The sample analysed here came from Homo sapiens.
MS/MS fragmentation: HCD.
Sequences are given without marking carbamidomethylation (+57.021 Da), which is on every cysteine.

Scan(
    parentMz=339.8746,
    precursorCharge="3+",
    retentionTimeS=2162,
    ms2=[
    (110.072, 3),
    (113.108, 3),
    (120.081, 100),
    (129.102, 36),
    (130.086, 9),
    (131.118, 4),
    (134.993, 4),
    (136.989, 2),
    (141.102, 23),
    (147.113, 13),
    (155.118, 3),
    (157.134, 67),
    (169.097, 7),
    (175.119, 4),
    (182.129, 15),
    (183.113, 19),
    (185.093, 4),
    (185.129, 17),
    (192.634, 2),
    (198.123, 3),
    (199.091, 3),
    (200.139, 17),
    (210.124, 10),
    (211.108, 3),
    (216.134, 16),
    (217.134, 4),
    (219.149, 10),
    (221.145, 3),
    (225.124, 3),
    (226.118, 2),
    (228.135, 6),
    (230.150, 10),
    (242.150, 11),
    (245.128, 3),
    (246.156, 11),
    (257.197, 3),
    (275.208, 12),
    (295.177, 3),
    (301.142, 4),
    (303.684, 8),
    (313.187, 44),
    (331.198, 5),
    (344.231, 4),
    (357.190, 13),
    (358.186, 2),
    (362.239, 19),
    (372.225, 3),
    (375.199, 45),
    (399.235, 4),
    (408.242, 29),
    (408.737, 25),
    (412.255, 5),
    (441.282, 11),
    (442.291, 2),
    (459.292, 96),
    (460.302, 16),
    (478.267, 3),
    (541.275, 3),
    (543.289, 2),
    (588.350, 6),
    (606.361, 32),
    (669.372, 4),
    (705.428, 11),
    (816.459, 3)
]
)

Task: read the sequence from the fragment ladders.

The precursor has m/z 339.8746 and charge 3+, which gives a neutral mass of 1016.602 Da.

y series | from C-terminus | start H2O + H+ (19.018):
y1 147.113: +128.095 = K
y2 275.208: +128.095 = K
y3 362.239: +87.031 = S
y4 459.292: +97.053 = P
y5 606.361: +147.069 = F
y6 705.428: +99.067 = V
End of the y ladder to MH+: 312.18 = residues not identified by this step

The b ions, taken from the N-terminus, build up from a proton (1.007):
b2 185.129: +184.122 = a gap (could be A + L/I, in either order)
b3 313.187: +128.058 = Q
b4 412.255: +99.068 = V

Result: <184.122>QVFPSKK, incomplete where a mass is shown.

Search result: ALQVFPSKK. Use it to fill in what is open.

AL weighs 184.121, for the gap of 184.122.
The whole peptide comes to 1016.602 Da, against 1016.602 measured.

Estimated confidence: 99%
Marked peaks: 120.08 is immonium F, 129.10 is y1-H2O, 130.09 is y1-NH3, 147.11 is y1, 157.13 is a2, 185.09 is int. PS, 185.13 is b2, 198.12 is int. SK-H2O, 200.14 is int. QV-CO, 216.13 is int. SK, 217.13 is int. FP-CO, 221.15 is y4-H2O++, 228.14 is int. QV, 230.15 is y4++, 242.15 is int. LQ, 245.13 is int. FP, 257.20 is y2-H2O, 275.21 is y2, 295.18 is b3-H2O, 303.68 is y5++, 313.19 is b3, 344.23 is y3-H2O, 362.24 is y3, 408.24 is y7-H2O++, 408.74 is y7-NH3++, 412.26 is b4, 441.28 is y4-H2O, 459.29 is y4, 588.35 is y5-H2O, 606.36 is y5, 705.43 is y6, 816.46 is y7-NH3